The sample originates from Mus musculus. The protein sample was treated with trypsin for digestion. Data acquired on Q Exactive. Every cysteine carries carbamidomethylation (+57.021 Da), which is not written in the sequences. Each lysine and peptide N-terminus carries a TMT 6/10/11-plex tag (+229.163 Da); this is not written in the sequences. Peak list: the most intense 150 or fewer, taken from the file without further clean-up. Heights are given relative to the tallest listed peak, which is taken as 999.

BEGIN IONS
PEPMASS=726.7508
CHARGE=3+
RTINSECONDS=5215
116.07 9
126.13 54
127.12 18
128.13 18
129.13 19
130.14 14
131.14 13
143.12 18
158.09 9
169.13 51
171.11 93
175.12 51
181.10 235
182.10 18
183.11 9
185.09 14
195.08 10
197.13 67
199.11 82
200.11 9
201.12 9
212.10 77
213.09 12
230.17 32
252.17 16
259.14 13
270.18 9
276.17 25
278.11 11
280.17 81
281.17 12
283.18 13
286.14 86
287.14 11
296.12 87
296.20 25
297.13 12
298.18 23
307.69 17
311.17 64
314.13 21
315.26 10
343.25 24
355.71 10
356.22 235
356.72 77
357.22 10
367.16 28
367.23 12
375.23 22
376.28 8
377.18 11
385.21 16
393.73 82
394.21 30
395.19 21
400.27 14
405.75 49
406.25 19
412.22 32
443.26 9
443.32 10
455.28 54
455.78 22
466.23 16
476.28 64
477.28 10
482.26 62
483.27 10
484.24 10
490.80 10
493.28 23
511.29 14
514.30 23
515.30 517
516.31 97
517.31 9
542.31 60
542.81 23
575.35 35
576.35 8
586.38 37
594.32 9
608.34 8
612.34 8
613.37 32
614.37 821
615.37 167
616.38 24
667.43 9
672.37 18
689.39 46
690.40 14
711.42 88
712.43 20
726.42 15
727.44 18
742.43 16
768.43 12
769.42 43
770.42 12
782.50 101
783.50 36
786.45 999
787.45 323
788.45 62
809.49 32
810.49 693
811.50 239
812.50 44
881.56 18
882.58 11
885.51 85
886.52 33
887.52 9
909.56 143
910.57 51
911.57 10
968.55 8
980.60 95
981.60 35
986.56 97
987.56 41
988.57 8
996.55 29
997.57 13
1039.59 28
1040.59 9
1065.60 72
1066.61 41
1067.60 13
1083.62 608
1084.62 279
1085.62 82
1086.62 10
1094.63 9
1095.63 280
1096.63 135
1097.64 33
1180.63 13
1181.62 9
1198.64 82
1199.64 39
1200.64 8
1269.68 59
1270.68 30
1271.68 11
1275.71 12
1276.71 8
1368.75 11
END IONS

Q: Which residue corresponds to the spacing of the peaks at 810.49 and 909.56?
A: The step is 99.07; valine (V) has residue mass 99.07 and matches it.

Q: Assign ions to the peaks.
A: 175.12 is y1+ +R, 276.17 is y2+ +T, 375.23 is y3+ +V, 476.28 is y4+ +T, 575.35 is y5+ +V, 689.39 is y6+ +N, 786.45 is y7+ +P, 393.73 is y7++, 885.51 is y8+ +V, 443.26 is y8++, 986.56 is y9+ +T, 1083.62 is y10+ +P, 542.31 is y10++, 1198.64 is y11+ +D, 1269.68 is y12+ +A, 1368.75 is y13+ +V, 343.25 is b1+ +L, 400.27 is b2+ +G, 515.30 is b3+ +D, 614.37 is b4+ +V, 711.42 is b5+ +P, 810.49 is b6+ +V, 909.56 is b7+ +V, 980.60 is b8+ +A, 1095.63 is b9+ +D, 158.09 is y1-NH3+, 259.14 is y2-NH3+, 672.37 is y6-NH3+, 768.43 is y7-H2O+, 769.42 is y7-NH3+, 385.21 is y7-NH3++, 968.55 is y9-H2O+, 1065.60 is y10-H2O+, 1180.63 is y11-H2O+, 1181.62 is y11-NH3+, 1275.71 is b11-H2O+, 315.26 is a1+, 586.38 is a4+, 782.50 is a6+, 881.56 is a7+, 143.12 is VA-CO internal, 169.13 is VP-CO internal, 171.11 is VA internal, 181.10 is PT-H2O internal, 183.11 is TV-H2O internal, 185.09 is DP-CO internal, 197.13 is VP internal, 199.11 is PT internal, 201.12 is TV internal, 212.10 is PN internal, 213.09 is DP internal, 270.18 is VVA internal, 280.17 is PTV-H2O internal, 286.14 is VAD internal, 296.12 is DPT-H2O internal, 296.20 is VPV internal, 298.18 is PTV internal, 311.17 is VPN internal, 314.13 is DPT internal, 367.23 is PVVA internal, 412.22 is TVPN internal, 482.26 is PVVAD internal, 511.29 is PNVTV internal, 608.34 is PTVPNV internal, 612.34 is PNVTVT internal, 230.17 is whole tag, 126.13 is tag reporter, 127.12 is tag reporter, 128.13 is tag reporter, 129.13 is tag reporter, 130.14 is tag reporter, 131.14 is tag reporter, 182.10 is PT-H2O internal iso1, 200.11 is PT internal iso1, 281.17 is PTV-H2O internal iso1, 287.14 is VAD internal iso1, 297.13 is DPT-H2O internal iso1, 477.28 is y4+ iso1, 483.27 is PVVAD internal iso1, 516.31 is b3+ iso1, 517.31 is b3+ iso2, 542.81 is y10++ iso1, 576.35 is y5+ iso1, 615.37 is b4+ iso1, 616.38 is b4+ iso2, 690.40 is y6+ iso1, 712.43 is b5+ iso1, 770.42 is y7-NH3+ iso1, 783.50 is a6+ iso1, 787.45 is y7+ iso1, 788.45 is y7+ iso2, 811.50 is b6+ iso1, 812.50 is b6+ iso2, 882.58 is a7+ iso1, 886.52 is y8+ iso1, 887.52 is y8+ iso2, 910.57 is b7+ iso1, 911.57 is b7+ iso2, 981.60 is b8+ iso1, 987.56 is y9+ iso1, 988.57 is y9+ iso2, 1066.61 is y10-H2O+ iso1, 1067.60 is y10-H2O+ iso2, 1084.62 is y10+ iso1, 1085.62 is y10+ iso2, 1086.62 is y10+ iso3, 1096.63 is b9+ iso1, 1097.64 is b9+ iso2, 1199.64 is y11+ iso1, 1200.64 is y11+ iso2, 1270.68 is y12+ iso1, 1271.68 is y12+ iso2, 1276.71 is b11-H2O+ iso1

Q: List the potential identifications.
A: LGDVPVVADPTVPNVTVTR
Probability: 0.99
Competing matches: nothing close

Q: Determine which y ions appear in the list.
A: y1, y2, y3, y4, y5, y6, y7, y8, y9, y10, y11, y12 and y13.